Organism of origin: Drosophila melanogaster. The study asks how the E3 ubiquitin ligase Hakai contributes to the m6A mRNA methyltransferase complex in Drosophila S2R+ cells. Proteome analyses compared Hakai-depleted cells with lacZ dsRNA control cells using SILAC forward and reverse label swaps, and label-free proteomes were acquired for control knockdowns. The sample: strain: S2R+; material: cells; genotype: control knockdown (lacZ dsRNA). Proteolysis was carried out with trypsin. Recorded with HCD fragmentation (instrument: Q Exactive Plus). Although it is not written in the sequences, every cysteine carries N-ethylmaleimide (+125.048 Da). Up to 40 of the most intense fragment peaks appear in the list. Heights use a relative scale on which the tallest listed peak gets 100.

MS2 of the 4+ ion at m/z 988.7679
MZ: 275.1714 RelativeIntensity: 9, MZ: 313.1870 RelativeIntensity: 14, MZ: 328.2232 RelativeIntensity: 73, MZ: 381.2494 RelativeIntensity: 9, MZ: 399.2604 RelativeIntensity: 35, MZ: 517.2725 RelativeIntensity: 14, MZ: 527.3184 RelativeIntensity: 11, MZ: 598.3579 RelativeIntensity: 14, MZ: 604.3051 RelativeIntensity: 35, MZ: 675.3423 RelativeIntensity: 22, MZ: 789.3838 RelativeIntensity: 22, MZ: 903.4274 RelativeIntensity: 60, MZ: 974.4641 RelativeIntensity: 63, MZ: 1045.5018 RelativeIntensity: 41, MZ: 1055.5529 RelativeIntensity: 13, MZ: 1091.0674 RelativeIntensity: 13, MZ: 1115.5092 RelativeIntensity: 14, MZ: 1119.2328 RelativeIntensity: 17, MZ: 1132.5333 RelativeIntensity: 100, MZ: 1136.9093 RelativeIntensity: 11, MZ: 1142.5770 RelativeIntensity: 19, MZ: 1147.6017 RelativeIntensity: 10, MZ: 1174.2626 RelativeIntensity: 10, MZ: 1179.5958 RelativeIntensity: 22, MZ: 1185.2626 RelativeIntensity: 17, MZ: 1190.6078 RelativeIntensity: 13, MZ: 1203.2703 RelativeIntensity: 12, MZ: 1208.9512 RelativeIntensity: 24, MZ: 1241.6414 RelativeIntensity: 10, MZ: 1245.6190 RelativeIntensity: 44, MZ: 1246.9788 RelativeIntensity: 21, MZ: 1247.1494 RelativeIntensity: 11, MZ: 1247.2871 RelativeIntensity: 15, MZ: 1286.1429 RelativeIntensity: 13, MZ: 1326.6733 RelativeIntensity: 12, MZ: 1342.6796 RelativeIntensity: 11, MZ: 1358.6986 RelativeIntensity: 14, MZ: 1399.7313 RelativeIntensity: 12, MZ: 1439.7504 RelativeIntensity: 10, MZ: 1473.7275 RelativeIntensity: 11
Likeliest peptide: TLLAQANSDLQLIAQHLLDKEYDIISAANNASNQQK 99%
Chemical formula: C170H279N49O59
Precursor error: +2.2 ppm
Explained intensity: 76%
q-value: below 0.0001
Protein match: Dynactin subunit 1 (DCTN1-p150, P13496)
Taxon: Drosophila melanogaster
Precursor neutral mass: 3951.042 Da
Residues whose order the peaks leave open: T1-L3, N7-L12, A14-Y22, N33-Q34, Q35-K36
Peak identities:
  275.1714 y(2)
  517.2725 y(4)
  604.3051 y(5)
  675.3423 y(6)
  789.3838 y(7)
  903.4274 y(8)
  974.4641 y(9)
  1045.5018 y(10)
  1132.5333 y(11)
  1245.6190 y(12)
  1358.6986 y(13)
  1473.7275 y(14)
  1286.1429 y(23)^2
  1342.6796 y(24)^2
  1142.5770 y(31)^3
  1185.2626 y(32)^3
  1208.9512 y(33)^3
  328.2232 b(3)
  399.2604 b(4)
  527.3184 b(5)
  598.3579 b(6)
  1115.5092 y(11)-NH3
  381.2494 b(4)-H2O
  313.1870 int(LAQ)